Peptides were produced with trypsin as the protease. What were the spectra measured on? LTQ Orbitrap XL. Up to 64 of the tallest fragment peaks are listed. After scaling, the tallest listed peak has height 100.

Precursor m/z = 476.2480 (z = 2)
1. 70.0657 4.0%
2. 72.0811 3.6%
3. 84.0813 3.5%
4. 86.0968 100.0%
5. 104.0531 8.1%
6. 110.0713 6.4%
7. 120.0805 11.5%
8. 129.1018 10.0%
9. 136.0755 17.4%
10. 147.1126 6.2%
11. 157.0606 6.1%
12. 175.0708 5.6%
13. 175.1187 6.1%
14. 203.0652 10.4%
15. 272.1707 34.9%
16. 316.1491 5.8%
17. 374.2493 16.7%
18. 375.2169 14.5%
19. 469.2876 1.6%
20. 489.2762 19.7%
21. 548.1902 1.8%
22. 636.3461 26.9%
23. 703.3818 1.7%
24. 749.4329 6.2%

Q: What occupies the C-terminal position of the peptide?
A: Lysine (K).

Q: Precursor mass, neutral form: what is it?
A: Take the m/z, subtract 1.00728, multiply what remains by 2, and you get 950.481 Da.

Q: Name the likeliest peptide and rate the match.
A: SDLFDARK, 0.99

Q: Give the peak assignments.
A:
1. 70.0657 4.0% unknown
2. 72.0811 3.6% unknown
3. 84.0813 3.5% imm(K-NH3)
4. 86.0968 100.0% imm(L/I)
5. 104.0531 8.1% unknown
6. 110.0713 6.4% unknown
7. 120.0805 11.5% imm(F)
8. 129.1018 10.0% y1-H2O
9. 136.0755 17.4% unknown
10. 147.1126 6.2% y1
11. 157.0606 6.1% unknown
12. 175.0708 5.6% a2
13. 175.1187 6.1% unknown
14. 203.0652 10.4% b2
15. 272.1707 34.9% unknown
16. 316.1491 5.8% b3
17. 374.2493 16.7% y3
18. 375.2169 14.5% y6²⁺
19. 469.2876 1.6% unknown
20. 489.2762 19.7% y4
21. 548.1902 1.8% unknown
22. 636.3461 26.9% y5
23. 703.3818 1.7% unknown
24. 749.4329 6.2% y6